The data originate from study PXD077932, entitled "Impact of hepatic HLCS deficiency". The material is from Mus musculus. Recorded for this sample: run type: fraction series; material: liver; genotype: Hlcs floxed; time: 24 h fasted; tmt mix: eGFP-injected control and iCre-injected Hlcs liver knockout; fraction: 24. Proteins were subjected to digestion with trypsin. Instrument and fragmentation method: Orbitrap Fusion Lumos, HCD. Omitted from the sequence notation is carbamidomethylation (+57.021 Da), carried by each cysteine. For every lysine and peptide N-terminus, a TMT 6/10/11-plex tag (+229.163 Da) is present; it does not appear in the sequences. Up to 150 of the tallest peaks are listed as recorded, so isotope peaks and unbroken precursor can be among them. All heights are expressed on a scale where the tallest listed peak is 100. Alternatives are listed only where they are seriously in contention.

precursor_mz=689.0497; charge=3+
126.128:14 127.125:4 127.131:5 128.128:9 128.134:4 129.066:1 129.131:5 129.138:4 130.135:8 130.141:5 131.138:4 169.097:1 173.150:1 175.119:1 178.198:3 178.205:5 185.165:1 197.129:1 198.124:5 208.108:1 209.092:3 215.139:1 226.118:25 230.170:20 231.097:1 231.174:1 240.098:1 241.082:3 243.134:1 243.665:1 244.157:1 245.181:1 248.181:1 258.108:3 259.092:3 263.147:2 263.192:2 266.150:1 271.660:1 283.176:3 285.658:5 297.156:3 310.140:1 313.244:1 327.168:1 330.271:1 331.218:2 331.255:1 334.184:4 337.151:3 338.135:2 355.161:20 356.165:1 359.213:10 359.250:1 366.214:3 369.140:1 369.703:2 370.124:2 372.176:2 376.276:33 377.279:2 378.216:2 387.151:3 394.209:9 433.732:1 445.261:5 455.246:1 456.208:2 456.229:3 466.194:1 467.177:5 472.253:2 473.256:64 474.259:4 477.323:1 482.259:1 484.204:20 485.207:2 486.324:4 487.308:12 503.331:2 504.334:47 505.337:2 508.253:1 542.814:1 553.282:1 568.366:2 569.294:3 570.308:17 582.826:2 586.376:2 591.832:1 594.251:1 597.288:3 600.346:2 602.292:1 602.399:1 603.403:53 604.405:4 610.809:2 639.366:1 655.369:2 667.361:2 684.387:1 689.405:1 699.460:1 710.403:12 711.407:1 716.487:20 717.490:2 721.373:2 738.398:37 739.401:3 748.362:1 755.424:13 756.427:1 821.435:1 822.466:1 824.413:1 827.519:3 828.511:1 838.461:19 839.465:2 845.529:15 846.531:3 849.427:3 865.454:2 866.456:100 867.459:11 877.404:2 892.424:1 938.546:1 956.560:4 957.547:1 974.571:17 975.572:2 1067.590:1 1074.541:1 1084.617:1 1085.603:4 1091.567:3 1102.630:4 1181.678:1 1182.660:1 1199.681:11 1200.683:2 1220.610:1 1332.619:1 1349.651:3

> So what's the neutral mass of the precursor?
(m/z − 1.00728) × 3 = 2064.127 Da.

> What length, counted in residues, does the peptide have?
14 residues.

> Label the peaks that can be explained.
866.456 = b6; 473.256 = b2; 603.403 = y3; 504.334 = y2; 738.398 = b5; 376.276 = y1; 226.118 = internal QP; 230.170 = cleaved tag; 355.161 = internal PQE; 484.204 = internal PQEE; 716.487 = y4; 838.461 = a6; 974.571 = y6; 570.308 = b3; 845.529 = y5; 126.128 = reporter; 710.403 = a5; 487.308 = y2-NH3; 1199.681 = y8; 867.459 = b6 isotope; 359.213 = b1; 394.209 = internal PPAQ; 128.128 = reporter; 130.135 = reporter; 198.124 = internal QP-CO; 127.131 = reporter; 129.131 = reporter; 445.261 = a2; 130.141 = reporter; 128.134 = reporter; 604.405 = y3 isotope; 131.138 = reporter; 127.125 = reporter; 1102.630 = y7; 129.138 = reporter; 486.324 = y2-H2O; 956.560 = y6-H2O; 1085.603 = y7-NH3; 474.259 = b2 isotope; 1349.651 = b10; 337.151 = internal PQE-H2O; 849.427 = b6-NH3; 258.108 = internal QE; 1091.567 = b8; 456.229 = b2-NH3; 387.151 = internal QEE; 597.288 = internal PQEEI; 259.092 = internal EE; 297.156 = internal PAQ; 827.519 = y5-H2O; 739.401 = b5 isotope; 846.531 = y5 isotope; 241.082 = internal EE-H2O; 600.346 = y8 2+; 1200.683 = y8 isotope; 717.490 = y4 isotope; 667.361 = b4; 377.279 = y1 isotope; 586.376 = y3-NH3; 975.572 = y6 isotope; 505.337 = y2 isotope; 331.218 = a1; 372.176 = internal EEI; 655.369 = y9-H2O 2+; 839.465 = a6 isotope; 485.207 = internal PQEE isotope; 721.373 = b5-NH3; 244.157 = y2-NH3 2+; 1220.610 = b9; 542.814 = y7-H2O 2+; 455.246 = b2-H2O; 591.832 = y8-NH3 2+; 266.150 = internal PPA; 1074.541 = b8-NH3; 231.174 = cleaved tag isotope; 356.165 = internal PQE isotope; 711.407 = a5 isotope; 369.140 = internal QEE-H2O; 699.460 = y4-NH3; 639.366 = a4; 243.134 = internal EI; 1181.678 = y8-H2O; 957.547 = y6-NH3; 215.139 = internal EI-CO; 231.097 = internal EE-CO; 1084.617 = y7-H2O; 1182.660 = y8-NH3; 1332.619 = b10-NH3; 240.098 = internal QE-H2O; 553.282 = b3-NH3; 359.250 = y1-NH3; 169.097 = internal PA

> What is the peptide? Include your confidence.
ENPPAQPQEEIVQK
ID confidence: 99%